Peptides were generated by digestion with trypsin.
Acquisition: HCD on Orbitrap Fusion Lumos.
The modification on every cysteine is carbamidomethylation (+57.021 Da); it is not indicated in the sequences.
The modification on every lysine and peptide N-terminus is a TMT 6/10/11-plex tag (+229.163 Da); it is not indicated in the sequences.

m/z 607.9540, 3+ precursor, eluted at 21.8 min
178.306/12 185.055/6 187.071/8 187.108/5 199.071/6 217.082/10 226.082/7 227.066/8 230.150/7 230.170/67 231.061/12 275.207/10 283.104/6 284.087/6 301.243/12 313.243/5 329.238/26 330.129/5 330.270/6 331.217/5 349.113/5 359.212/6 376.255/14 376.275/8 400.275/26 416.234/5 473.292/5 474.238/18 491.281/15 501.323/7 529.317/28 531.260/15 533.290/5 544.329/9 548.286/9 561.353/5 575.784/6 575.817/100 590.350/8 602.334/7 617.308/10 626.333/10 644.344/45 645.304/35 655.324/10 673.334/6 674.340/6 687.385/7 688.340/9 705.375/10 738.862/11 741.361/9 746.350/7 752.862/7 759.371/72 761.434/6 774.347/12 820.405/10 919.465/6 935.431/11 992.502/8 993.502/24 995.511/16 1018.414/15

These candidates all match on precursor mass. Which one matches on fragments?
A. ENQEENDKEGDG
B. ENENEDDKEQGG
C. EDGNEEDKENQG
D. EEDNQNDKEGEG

C, which is EDGNEEDKENQG.

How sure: very high
Peaks accounted for: 187.07: y2-NH3; 230.17: cleaved tag; 331.22: a1; 359.21: b1; 474.24: b2; 531.26: b3; 617.31: a4; 645.30: b4; 688.34: b8++; 746.35: a5; 752.86: b9++; 774.35: b5; 919.47: y6; 1018.41: b7